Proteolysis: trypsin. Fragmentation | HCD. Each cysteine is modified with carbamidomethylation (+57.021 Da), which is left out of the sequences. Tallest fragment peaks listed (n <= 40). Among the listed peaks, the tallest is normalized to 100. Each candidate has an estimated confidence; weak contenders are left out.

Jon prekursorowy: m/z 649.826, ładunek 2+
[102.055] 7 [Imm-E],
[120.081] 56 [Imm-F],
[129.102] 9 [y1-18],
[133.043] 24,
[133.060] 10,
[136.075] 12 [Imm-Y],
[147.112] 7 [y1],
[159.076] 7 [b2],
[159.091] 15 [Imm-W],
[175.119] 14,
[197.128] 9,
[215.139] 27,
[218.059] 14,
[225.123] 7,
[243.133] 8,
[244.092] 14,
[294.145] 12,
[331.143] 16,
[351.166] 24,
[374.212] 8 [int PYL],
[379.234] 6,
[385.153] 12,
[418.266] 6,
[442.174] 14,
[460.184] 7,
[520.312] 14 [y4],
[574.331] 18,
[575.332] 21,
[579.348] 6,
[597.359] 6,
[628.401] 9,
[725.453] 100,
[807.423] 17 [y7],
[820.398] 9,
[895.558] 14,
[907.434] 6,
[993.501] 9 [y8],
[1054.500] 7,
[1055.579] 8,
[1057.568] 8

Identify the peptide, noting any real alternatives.
SAFWSEAPYLK (99%)

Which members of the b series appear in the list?
b2.

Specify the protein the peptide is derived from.
Ephrin type-B receptor 1 (Ephb1, Q8CBF3, Mus musculus), residues 126 to 136 (not unique: other genes encoding it, 2).

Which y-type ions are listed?
y1, y4, y7 and y8.